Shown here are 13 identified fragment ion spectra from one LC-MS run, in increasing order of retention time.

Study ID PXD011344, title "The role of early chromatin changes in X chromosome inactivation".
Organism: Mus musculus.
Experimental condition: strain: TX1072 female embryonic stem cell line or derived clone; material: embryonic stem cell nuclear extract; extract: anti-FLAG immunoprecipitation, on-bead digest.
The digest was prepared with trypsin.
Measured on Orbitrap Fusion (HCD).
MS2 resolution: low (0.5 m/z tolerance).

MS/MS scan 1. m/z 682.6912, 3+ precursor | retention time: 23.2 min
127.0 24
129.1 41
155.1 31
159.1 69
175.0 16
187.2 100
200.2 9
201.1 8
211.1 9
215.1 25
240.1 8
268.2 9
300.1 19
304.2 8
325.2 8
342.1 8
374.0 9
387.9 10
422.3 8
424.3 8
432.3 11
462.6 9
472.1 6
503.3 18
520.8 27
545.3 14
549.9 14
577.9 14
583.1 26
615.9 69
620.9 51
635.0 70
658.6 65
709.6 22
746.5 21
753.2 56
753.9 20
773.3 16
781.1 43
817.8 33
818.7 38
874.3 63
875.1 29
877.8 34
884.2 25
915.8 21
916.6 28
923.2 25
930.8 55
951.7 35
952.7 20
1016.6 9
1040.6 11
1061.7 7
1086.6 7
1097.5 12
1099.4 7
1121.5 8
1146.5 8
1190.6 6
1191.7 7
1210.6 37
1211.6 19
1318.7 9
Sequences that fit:
1. SVLWNQKETLTNEAKER, probability 0.99
Monoisotopic mass: 2045.0542 Da
Share of listed intensity explained: 35%
Cleavages seen: 13 of 16
Annotation: 175.0 -> y(1), 304.2 -> y(2), 432.3 -> y(3), 503.3 -> y(4), 746.5 -> y(6), 374.0 -> y(6)++, 424.3 -> y(7)++, 1061.7 -> y(9), 1190.6 -> y(10), 1318.7 -> y(11), 781.1 -> y(13)++, 874.3 -> y(14)++, 930.8 -> y(15)++, 620.9 -> y(15)+++, 187.2 -> b(2), 300.1 -> b(3), 1086.6 -> b(9), 583.1 -> y(14)+++ or b(5)-NH3, 159.1 -> W immonium

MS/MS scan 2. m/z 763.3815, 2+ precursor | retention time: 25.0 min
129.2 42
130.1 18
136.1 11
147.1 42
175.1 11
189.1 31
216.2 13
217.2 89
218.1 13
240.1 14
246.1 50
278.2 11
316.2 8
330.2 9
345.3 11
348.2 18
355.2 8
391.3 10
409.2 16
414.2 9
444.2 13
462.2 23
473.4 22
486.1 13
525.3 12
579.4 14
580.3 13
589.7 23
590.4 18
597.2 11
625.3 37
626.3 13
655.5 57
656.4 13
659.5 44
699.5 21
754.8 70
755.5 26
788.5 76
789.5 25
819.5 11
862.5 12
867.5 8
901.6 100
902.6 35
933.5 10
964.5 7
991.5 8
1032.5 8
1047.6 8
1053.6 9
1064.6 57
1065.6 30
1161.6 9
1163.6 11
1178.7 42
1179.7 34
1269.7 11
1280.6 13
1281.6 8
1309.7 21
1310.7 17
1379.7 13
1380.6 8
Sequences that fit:
1. SEMNYIEGEKVVK, probability 0.99
Monoisotopic mass: 1524.7494 Da
Share of listed intensity explained: 75%
Cleavages seen: 10 of 12
Annotation: 147.1 -> y(1), 246.1 -> y(2), 345.3 -> y(3), 473.4 -> y(4), 659.5 -> y(6), 788.5 -> y(7), 901.6 -> y(8), 1064.6 -> y(9), 1178.7 -> y(10), 1309.7 -> y(11), 655.5 -> y(11)++, 217.2 -> b(2), 348.2 -> b(3), 462.2 -> b(4), 625.3 -> b(5), 867.5 -> b(7), 1280.6 -> b(11), 1379.7 -> b(12), 129.2 -> y(1)-H2O, 1047.6 -> y(9)-NH3, 1161.6 -> y(10)-NH3, 330.2 -> b(3)-H2O, 444.2 -> b(4)-H2O, 1163.6 -> b(10)-H2O, 189.1 -> a(2), 597.2 -> a(5), 754.8 -> prec-H2O++, 136.1 -> Y immonium, 626.3 -> b(5) 13C, 789.5 -> y(7) 13C, 902.6 -> y(8) 13C, 1065.6 -> y(9) 13C, 1179.7 -> y(10) 13C, 1281.6 -> b(11) 13C, 1310.7 -> y(11) 13C, 1380.6 -> b(12) 13C

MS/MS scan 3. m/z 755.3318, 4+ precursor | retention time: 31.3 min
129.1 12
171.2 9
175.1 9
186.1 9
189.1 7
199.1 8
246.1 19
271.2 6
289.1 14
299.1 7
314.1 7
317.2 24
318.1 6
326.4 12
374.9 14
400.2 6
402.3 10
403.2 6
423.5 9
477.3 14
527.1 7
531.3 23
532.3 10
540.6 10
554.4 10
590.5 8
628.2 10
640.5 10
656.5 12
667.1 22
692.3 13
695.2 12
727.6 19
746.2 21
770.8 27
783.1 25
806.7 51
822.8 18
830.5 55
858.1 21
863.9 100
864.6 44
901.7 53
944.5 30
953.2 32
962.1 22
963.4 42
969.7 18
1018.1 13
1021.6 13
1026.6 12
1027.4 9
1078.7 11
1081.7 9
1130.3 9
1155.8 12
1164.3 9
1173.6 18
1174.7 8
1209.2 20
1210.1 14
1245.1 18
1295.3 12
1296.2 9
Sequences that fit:
1. MGGAITAASCNHSSSMEEGEDSTFVTSRR, probability 0.99
Monoisotopic mass: 3017.2913 Da
Share of listed intensity explained: 55%
Cleavages seen: 15 of 28
Annotation: 175.1 -> y(1), 477.3 -> y(8)++, 692.3 -> y(12)++, 822.8 -> y(14)++, 953.2 -> y(17)++, 1021.6 -> y(18)++, 1078.7 -> y(19)++, 1130.3 -> y(20)++, 1209.2 -> y(22)++, 806.7 -> y(22)+++, 830.5 -> y(23)+++, 1295.3 -> y(24)++, 863.9 -> y(24)+++, 901.7 -> y(25)+++, 944.5 -> y(27)+++, 963.4 -> y(28)+++, 189.1 -> b(2), 246.1 -> b(3), 317.2 -> b(4), 531.3 -> b(6), 314.1 -> y(2)-NH3, 400.2 -> y(3)-H2O, 299.1 -> b(4)-H2O, 289.1 -> a(4), 1173.6 -> y(21)++ or a(13), 532.3 -> b(6) 13C

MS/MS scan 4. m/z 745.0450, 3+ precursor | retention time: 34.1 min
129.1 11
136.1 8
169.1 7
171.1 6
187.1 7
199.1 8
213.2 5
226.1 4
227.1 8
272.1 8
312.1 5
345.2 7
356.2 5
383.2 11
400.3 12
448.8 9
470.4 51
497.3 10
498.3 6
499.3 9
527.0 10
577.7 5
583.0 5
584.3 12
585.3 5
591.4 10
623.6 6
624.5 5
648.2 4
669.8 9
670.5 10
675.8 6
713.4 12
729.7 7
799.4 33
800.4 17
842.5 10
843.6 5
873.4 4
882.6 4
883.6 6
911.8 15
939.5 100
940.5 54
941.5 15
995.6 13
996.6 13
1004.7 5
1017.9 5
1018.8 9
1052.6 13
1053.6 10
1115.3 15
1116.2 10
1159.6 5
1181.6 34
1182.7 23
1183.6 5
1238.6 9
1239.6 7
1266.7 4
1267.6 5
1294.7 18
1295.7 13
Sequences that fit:
1. RSVGVGNEPVGELPEESPQPR, probability 0.99
Monoisotopic mass: 2232.1135 Da
Share of listed intensity explained: 66%
Cleavages seen: 11 of 20
Annotation: 272.1 -> y(2), 497.3 -> y(4), 584.3 -> y(5), 713.4 -> y(6), 842.5 -> y(7), 939.5 -> y(8), 470.4 -> y(8)++, 1238.6 -> y(11), 669.8 -> y(12)++, 499.3 -> b(5), 670.5 -> b(7), 799.4 -> b(8), 448.8 -> b(9)++, 1294.7 -> b(13), 648.2 -> b(13)++, 226.1 -> b(2)-H2O, 227.1 -> b(2)-NH3, 129.1 -> a(1), 383.2 -> b(4)-NH3 or y(3)-NH3, 527.0 -> b(11)++ or y(9)++, 591.4 -> y(10)++ or b(12)++, 995.6 -> b(10) or y(19)++, 1052.6 -> y(9) or b(11), 1181.6 -> y(10) or b(12), 585.3 -> y(5) 13C, 800.4 -> b(8) 13C, 843.6 -> y(7) 13C, 940.5 -> y(8) 13C, 1239.6 -> y(11) 13C, 1295.7 -> b(13) 13C

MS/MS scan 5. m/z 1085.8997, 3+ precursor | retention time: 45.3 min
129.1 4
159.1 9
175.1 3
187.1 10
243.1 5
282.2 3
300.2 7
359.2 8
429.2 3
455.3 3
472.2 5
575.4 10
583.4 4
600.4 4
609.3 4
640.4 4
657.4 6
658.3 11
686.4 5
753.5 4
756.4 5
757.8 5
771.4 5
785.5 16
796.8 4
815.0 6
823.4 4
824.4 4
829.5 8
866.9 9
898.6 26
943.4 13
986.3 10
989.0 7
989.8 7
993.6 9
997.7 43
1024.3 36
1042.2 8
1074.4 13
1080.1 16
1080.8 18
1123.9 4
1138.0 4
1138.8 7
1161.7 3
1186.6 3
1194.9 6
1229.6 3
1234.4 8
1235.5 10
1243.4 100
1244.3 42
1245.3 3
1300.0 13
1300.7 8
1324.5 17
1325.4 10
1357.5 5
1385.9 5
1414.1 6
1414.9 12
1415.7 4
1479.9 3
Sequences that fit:
1. SVLEGGDIPLQGLSGLKRPSSSASTKDSESPR, probability 0.90
Monoisotopic mass: 3254.6743 Da
Share of listed intensity explained: 48%
Cleavages seen: 13 of 31
Annotation: 175.1 -> y(1), 359.2 -> y(3), 575.4 -> y(5), 989.0 -> y(19)++, 1074.4 -> y(21)++, 1194.9 -> y(23)++, 1243.4 -> y(24)++, 829.5 -> y(24)+++, 1300.0 -> y(25)++, 866.9 -> y(25)+++, 1357.5 -> y(26)++, 1385.9 -> y(27)++, 1414.1 -> y(28)++, 943.4 -> y(28)+++, 986.3 -> y(29)+++, 1024.3 -> y(30)+++, 187.1 -> b(2), 300.2 -> b(3), 429.2 -> b(4), 658.3 -> b(7), 771.4 -> b(8), 282.2 -> b(3)-H2O, 159.1 -> a(2), 1080.1 -> prec-H2O+++

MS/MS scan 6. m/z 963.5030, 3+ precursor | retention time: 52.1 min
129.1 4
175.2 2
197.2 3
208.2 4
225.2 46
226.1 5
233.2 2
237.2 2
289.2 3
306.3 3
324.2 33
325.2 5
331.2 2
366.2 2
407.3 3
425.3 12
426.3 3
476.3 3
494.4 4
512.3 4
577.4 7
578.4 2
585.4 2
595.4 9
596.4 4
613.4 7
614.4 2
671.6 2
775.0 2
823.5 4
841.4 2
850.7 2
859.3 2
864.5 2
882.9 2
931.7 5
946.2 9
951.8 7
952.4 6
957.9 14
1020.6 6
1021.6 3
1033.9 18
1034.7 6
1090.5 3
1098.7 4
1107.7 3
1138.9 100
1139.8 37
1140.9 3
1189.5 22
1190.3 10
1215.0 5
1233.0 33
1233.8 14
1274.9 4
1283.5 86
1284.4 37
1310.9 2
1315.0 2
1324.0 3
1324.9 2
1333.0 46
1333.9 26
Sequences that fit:
1. SHVTSTPIPRPPAPLETSPTFAVSENR, probability 0.99
Monoisotopic mass: 2887.4828 Da
Share of listed intensity explained: 65%
Cleavages seen: 9 of 26
Annotation: 175.2 -> y(1), 289.2 -> y(2), 1020.6 -> y(9), 1033.9 -> y(19)++, 1138.9 -> y(21)++, 1189.5 -> y(22)++, 1233.0 -> y(23)++, 1283.5 -> y(24)++, 1333.0 -> y(25)++, 225.2 -> b(2), 324.2 -> b(3), 425.3 -> b(4), 512.3 -> b(5), 613.4 -> b(6), 823.5 -> b(8), 306.3 -> b(3)-H2O, 407.3 -> b(4)-H2O, 494.4 -> b(5)-H2O, 1098.7 -> b(21)-H2O++, 197.2 -> a(2), 957.9 -> prec-H2O+++, 426.3 -> b(4) 13C, 614.4 -> b(6) 13C, 1021.6 -> y(9) 13C

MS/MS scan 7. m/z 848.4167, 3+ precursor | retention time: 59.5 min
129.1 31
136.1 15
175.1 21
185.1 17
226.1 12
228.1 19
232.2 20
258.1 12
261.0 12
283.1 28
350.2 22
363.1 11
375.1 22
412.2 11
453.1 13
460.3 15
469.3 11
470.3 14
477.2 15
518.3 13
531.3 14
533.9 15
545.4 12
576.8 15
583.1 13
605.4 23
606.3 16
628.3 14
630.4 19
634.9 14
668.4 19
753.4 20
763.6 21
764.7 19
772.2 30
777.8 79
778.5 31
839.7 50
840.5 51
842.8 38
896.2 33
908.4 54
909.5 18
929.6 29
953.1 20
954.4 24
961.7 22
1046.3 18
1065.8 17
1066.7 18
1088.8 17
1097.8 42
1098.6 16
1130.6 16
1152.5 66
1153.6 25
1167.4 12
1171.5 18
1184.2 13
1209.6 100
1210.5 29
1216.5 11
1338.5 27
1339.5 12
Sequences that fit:
1. VLHCNADTPEEMHHWITLLQR, probability 0.90
Monoisotopic mass: 2542.2209 Da
Share of listed intensity explained: 36%
Cleavages seen: 9 of 20
Annotation: 175.1 -> y(1), 630.4 -> y(5), 929.6 -> y(7), 1066.7 -> y(8), 533.9 -> y(8)++, 896.2 -> y(14)++, 1046.3 -> y(17)++, 1097.8 -> y(18)++, 777.8 -> y(19)+++, 350.2 -> b(3), 453.1 -> b(4), 753.4 -> b(7), 1209.6 -> b(11), 605.4 -> b(11)++, 185.1 -> a(2), 842.8 -> prec-H2O+++, 1210.5 -> b(11) 13C

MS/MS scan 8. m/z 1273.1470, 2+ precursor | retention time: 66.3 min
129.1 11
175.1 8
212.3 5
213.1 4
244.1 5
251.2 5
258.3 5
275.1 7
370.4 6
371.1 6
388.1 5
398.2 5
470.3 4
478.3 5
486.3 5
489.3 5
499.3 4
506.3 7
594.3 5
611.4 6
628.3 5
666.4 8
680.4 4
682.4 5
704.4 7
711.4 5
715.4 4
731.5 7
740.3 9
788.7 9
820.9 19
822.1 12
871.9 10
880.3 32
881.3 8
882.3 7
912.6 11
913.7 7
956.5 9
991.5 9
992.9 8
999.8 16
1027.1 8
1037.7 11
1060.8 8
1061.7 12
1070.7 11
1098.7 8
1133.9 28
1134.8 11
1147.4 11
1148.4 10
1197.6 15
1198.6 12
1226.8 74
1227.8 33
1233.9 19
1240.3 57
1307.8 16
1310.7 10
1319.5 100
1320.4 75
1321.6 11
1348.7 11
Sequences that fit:
1. KIQQLESELQDLEMENQTLQK, probability 0.90
Monoisotopic mass: 2544.2741 Da
Share of listed intensity explained: 14%
Cleavages seen: 9 of 20
Annotation: 275.1 -> y(2), 388.1 -> y(3), 489.3 -> y(4), 731.5 -> y(6), 991.5 -> y(8), 1348.7 -> y(11), 611.4 -> b(5), 740.3 -> b(6), 956.5 -> b(8), 1197.6 -> b(10), 129.1 -> y(1)-H2O, 258.3 -> y(2)-NH3, 371.1 -> y(3)-NH3, 594.3 -> b(5)-NH3, 470.3 -> a(4), 1198.6 -> b(10) 13C

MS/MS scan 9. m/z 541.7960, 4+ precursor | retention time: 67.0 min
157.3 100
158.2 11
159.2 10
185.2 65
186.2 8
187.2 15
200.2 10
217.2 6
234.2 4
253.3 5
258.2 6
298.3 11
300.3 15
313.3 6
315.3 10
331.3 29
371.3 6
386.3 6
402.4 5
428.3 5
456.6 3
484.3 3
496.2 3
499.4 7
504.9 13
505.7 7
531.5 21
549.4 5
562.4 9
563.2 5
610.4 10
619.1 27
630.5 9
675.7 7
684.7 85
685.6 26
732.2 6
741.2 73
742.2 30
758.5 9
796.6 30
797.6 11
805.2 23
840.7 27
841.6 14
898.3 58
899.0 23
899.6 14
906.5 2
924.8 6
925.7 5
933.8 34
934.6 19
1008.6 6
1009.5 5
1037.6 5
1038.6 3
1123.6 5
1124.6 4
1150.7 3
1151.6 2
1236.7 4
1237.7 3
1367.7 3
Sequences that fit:
1. ALLADAQIMLDHLKNNAPSK via the M+1 peak, probability 0.90
2. M(+15.99)HTAVKLNEVIVNKSHEAK, probability 0.05
The evidence is split between these peptides.
Monoisotopic mass: 2162.1518 Da
Share of listed intensity explained: 69%
Cleavages seen: 15 of 19
Annotation (best match): 234.2 -> y(2), 331.3 -> y(3), 402.4 -> y(4), 630.5 -> y(6), 758.5 -> y(7), 1008.6 -> y(9), 504.9 -> y(9)++, 1123.6 -> y(10), 562.4 -> y(10)++, 1236.7 -> y(11), 619.1 -> y(11)++, 1367.7 -> y(12), 684.7 -> y(12)++, 741.2 -> y(13)++, 805.2 -> y(14)++, 840.7 -> y(15)++, 898.3 -> y(16)++, 933.8 -> y(17)++, 185.2 -> b(2), 298.3 -> b(3), 484.3 -> b(5), 796.6 -> b(8), 217.2 -> y(2)-NH3, 313.3 -> y(3)-H2O, 499.4 -> y(5)-NH3, 157.3 -> a(2), 899.6 -> a(9), 797.6 -> b(8) 13C, 1009.5 -> y(9) 13C, 1124.6 -> y(10) 13C, 1237.7 -> y(11) 13C

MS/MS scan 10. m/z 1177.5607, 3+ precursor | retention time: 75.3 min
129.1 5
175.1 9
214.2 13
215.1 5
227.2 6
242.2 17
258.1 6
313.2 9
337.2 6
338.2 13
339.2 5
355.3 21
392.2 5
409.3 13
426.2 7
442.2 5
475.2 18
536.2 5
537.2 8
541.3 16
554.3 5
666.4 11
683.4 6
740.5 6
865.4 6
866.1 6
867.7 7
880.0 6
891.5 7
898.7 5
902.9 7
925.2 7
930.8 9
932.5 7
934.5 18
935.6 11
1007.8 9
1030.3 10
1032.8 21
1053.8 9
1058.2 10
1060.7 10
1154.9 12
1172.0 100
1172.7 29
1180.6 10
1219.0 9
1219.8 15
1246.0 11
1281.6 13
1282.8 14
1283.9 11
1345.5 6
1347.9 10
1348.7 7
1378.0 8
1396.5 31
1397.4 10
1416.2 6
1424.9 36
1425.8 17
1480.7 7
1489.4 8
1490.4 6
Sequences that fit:
1. QLLAQEGPEQEEDAEELRALPCPPPSLDGENR, probability 0.99
Monoisotopic mass: 3529.6631 Da
Share of listed intensity explained: 55%
Cleavages seen: 15 of 31
Annotation: 175.1 -> y(1), 475.2 -> y(4), 541.3 -> y(10)++, 1281.6 -> y(12), 932.5 -> y(17)++, 1032.8 -> y(19)++, 1154.9 -> y(21)++, 1219.0 -> y(22)++, 1347.9 -> y(24)++, 1396.5 -> y(25)++, 1424.9 -> y(26)++, 1489.4 -> y(27)++, 242.2 -> b(2), 355.3 -> b(3), 426.2 -> b(4), 554.3 -> b(5), 683.4 -> b(6), 740.5 -> b(7), 337.2 -> b(3)-H2O, 338.2 -> b(3)-NH3, 409.3 -> b(4)-NH3, 537.2 -> b(5)-NH3, 666.4 -> b(6)-NH3, 214.2 -> a(2), 1172.0 -> prec-H2O+++

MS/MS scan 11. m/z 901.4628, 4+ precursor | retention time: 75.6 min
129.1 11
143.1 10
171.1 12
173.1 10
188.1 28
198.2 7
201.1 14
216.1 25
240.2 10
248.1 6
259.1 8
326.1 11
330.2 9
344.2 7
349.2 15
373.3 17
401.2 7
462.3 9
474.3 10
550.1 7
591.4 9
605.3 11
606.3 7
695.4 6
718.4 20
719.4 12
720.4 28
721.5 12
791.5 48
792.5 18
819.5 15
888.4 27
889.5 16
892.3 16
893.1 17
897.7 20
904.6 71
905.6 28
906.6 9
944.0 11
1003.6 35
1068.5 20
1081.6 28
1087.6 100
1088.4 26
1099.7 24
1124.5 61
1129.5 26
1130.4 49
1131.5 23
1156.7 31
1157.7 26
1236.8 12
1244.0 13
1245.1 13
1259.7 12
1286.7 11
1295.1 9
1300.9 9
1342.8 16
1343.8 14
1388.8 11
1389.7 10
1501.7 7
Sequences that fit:
1. NTQGTTTSSHTSASADIEKAILEQQVLAEELTTK, probability 0.90
Monoisotopic mass: 3601.7959 Da
Share of listed intensity explained: 51%
Cleavages seen: 17 of 33
Annotation: 248.1 -> y(2), 349.2 -> y(3), 462.3 -> y(4), 591.4 -> y(5), 720.4 -> y(6), 791.5 -> y(7), 904.6 -> y(8), 1003.6 -> y(9), 1259.7 -> y(11), 1388.8 -> y(12), 1501.7 -> y(13), 1244.0 -> y(23)++, 1295.1 -> y(24)++, 1068.5 -> y(30)+++, 1087.6 -> y(31)+++, 216.1 -> b(2), 344.2 -> b(3), 401.2 -> b(4), 201.1 -> b(4)++, 1236.8 -> b(24)++, 1300.9 -> b(25)++, 129.1 -> y(1)-H2O, 198.2 -> b(2)-H2O, 326.1 -> b(3)-H2O, 188.1 -> a(2), 373.3 -> a(4), 474.3 -> a(5), 721.5 -> y(6) 13C, 792.5 -> y(7) 13C, 905.6 -> y(8) 13C, 1389.7 -> y(12) 13C

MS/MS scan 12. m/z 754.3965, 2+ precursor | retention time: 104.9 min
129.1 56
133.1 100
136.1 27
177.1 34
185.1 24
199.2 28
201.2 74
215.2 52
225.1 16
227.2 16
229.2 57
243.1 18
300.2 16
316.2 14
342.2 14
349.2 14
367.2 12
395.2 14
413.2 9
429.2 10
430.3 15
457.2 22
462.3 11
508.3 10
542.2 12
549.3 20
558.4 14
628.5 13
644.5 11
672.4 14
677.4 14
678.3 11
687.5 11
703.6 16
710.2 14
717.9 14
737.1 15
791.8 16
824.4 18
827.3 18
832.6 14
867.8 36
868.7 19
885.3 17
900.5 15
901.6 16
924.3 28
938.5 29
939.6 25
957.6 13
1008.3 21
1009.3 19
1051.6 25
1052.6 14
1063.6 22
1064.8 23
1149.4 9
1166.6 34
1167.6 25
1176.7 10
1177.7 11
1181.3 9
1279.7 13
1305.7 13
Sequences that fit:
1. DLLDLNFQSLAMK, probability 0.99
Monoisotopic mass: 1506.7752 Da
Share of listed intensity explained: 33%
Cleavages seen: 9 of 12
Annotation: 349.2 -> y(3), 462.3 -> y(4), 549.3 -> y(5), 677.4 -> y(6), 824.4 -> y(7), 938.5 -> y(8), 1051.6 -> y(9), 1166.6 -> y(10), 1279.7 -> y(11), 229.2 -> b(2), 342.2 -> b(3), 457.2 -> b(4), 129.1 -> y(1)-H2O, 201.2 -> a(2), 429.2 -> a(4), 1052.6 -> y(9) 13C, 1167.6 -> y(10) 13C

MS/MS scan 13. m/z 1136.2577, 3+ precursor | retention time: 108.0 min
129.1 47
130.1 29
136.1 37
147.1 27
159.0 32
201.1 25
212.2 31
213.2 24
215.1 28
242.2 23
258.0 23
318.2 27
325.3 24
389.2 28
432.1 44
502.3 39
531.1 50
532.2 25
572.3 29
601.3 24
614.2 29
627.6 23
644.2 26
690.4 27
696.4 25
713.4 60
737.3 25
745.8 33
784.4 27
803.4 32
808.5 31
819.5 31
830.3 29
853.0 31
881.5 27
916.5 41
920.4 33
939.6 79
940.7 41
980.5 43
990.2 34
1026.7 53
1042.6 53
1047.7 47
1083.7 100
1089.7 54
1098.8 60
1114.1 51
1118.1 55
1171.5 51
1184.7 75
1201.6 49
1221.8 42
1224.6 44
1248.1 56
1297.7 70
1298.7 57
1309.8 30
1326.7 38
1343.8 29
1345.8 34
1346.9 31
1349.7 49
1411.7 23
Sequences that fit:
1. FLGAPNLPVYTVDCSSSGTSILTGSPIQVQNIK, probability 0.90
Monoisotopic mass: 3405.7490 Da
Share of listed intensity explained: 35%
Cleavages seen: 11 of 32
Annotation: 147.1 -> y(1), 502.3 -> y(4), 601.3 -> y(5), 939.6 -> y(8), 1026.7 -> y(9), 1083.7 -> y(10), 1184.7 -> y(11), 1297.7 -> y(12), 318.2 -> b(3), 389.2 -> b(4), 713.4 -> b(7), 129.1 -> y(1)-H2O, 242.2 -> y(2)-H2O, 696.4 -> b(7)-NH3, 990.2 -> b(20)-H2O++, 881.5 -> a(9), 136.1 -> Y immonium, 940.7 -> y(8) 13C, 1298.7 -> y(12) 13C